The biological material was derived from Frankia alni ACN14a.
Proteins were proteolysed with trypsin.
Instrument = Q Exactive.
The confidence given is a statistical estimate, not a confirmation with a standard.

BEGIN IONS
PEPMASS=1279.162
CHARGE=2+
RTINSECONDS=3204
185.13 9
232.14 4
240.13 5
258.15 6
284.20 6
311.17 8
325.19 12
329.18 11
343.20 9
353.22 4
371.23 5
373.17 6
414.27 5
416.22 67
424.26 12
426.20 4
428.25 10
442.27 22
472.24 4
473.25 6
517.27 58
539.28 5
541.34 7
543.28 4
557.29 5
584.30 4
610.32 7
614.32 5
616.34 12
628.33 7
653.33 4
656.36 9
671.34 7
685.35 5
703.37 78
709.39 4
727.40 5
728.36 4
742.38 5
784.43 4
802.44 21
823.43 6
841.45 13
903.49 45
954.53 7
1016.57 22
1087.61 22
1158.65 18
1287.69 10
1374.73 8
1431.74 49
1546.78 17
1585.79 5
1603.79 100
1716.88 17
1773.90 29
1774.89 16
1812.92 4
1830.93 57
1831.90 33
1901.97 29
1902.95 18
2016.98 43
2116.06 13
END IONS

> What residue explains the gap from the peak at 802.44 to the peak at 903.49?
Observed difference: 101.05. Matching residue: threonine (T). Residue mass: 101.05.

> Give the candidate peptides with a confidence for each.
IAVSAVDAGGIGDGSEAALTVSVTPSGR
How sure: 99%

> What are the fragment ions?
{"1603.79": "y17", "703.37": "y7", "416.22": "y4", "517.27": "y5", "1830.93": "y20", "1431.74": "y15", "903.49": "y9", "2016.98": "y22", "1773.90": "y19", "1901.97": "y21", "1016.57": "y10", "1087.61": "y11", "442.27": "b5", "802.44": "y8", "1158.65": "y12", "1716.88": "y18", "1546.78": "y16", "841.45": "b10", "2116.06": "y23", "424.26": "b5-H2O", "616.34": "y6", "329.18": "int(AVSA)", "1287.69": "y13", "656.36": "b7", "185.13": "b2", "1374.73": "y14", "541.34": "b6", "954.53": "b11", "284.20": "b3", "373.17": "int(SAVD)", "258.15": "int(AVS)", "823.43": "b10-H2O", "727.40": "b8", "371.23": "b4", "1585.79": "y17-H2O", "414.27": "a5", "240.13": "int(AVS-H2O)", "353.22": "b4-H2O", "232.14": "y2", "709.39": "b8-H2O", "1812.92": "y20-H2O"}

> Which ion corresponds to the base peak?
The m/z 1603.79 peak is y17, meaning the last 17 residues (GDGSEAALTVSVTPSGR), charge 1+.

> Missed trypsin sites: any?
Count: 0.